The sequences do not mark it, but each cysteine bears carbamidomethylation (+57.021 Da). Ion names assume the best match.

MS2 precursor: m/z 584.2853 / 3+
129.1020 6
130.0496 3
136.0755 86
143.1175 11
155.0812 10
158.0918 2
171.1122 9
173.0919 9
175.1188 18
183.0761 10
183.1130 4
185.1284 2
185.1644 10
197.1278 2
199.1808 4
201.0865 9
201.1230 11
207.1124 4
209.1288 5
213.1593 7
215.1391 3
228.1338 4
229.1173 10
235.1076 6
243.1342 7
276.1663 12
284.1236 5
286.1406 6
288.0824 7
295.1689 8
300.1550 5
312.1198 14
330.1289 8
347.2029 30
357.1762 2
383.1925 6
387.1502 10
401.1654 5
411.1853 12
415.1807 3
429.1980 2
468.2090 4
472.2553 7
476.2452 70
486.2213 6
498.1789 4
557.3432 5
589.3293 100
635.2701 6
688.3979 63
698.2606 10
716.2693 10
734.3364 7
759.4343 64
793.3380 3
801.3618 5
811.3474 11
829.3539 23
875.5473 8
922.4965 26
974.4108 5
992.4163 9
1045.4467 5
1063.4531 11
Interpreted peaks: 136.0755 = imm. Y, 143.1175 = int AV-CO, 158.0918 = y1-NH3, 171.1122 = int AV, 173.0919 = a2, 175.1188 = y1, 183.0761 = b2-H2O, 185.1644 = int VL-CO, 201.0865 = b2, 201.1230 = int EV-CO, 207.1124 = int YA-CO, 213.1593 = int VL, 215.1391 = int LE-CO, 229.1173 = int EV, 235.1076 = int YA, 243.1342 = int LE, 276.1663 = y2, 286.1406 = int EVG, 288.0824 = int GDD, 295.1689 = y5^2+, 300.1550 = int AEV, 312.1198 = b3-H2O, 330.1289 = b3, 347.2029 = y3, 357.1762 = int AEVG, 387.1502 = int VGDD, 401.1654 = int EVGD, 411.1853 = b4-H2O, 429.1980 = b4, 468.2090 = b5-H2O, 476.2452 = y4, 486.2213 = b5, 589.3293 = y5, 688.3979 = y6, 698.2606 = b7-H2O, 716.2693 = b7, 759.4343 = y7, 801.3618 = a8, 811.3474 = b8-H2O, 829.3539 = b8, 922.4965 = y8, 974.4108 = b9-H2O, 992.4163 = b9, 1045.4467 = b10-H2O, 1063.4531 = b10
Proposed peptide: EAEVGDDLYAVLEATR
Confidence in the match: firm, 99%
Theoretical neutral mass: 1749.8421 Da
Error: -4.6 ppm
Stretches of unproven order: E1-A2

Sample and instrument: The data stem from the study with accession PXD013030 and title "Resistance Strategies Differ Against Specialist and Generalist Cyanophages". Experimental condition: organism: Synechococcus; treatment: uninfected. Protease used: trypsin. Which instrument and fragmentation? Q Exactive and HCD.